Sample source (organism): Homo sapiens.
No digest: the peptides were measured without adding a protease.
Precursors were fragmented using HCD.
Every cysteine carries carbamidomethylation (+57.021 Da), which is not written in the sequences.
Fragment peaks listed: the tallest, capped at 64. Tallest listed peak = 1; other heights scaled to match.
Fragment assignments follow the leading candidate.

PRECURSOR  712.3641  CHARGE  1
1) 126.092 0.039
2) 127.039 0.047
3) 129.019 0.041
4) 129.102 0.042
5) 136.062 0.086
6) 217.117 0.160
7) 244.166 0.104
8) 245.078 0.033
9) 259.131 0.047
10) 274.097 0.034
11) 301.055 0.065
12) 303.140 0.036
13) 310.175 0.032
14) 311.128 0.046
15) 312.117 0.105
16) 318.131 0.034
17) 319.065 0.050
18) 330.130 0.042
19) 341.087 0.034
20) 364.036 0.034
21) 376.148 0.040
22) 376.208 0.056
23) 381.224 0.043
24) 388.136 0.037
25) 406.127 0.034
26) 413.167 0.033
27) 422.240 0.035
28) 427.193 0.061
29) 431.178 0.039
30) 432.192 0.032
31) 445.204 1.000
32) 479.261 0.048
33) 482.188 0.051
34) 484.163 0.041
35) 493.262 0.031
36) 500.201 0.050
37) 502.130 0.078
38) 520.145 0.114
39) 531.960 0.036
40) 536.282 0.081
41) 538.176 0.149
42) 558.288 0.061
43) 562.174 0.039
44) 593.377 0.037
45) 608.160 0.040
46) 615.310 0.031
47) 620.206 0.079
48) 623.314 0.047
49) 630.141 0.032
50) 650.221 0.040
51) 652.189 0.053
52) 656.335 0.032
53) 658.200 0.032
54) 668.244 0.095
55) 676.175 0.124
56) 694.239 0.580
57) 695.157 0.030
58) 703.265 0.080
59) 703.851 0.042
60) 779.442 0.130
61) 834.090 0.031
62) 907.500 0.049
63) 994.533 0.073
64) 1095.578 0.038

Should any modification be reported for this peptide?
No reportable modification.

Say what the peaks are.
445.204 = y6 | 558.288 = y7 | 615.310 = y8 | 422.240 = b5 | 479.261 = b6 | 536.282 = b7 | 623.314 = b8 | 427.193 = y6-H2O

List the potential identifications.
- PGLPGGGSA: 99%

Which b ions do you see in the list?
b5, b6, b7 and b8.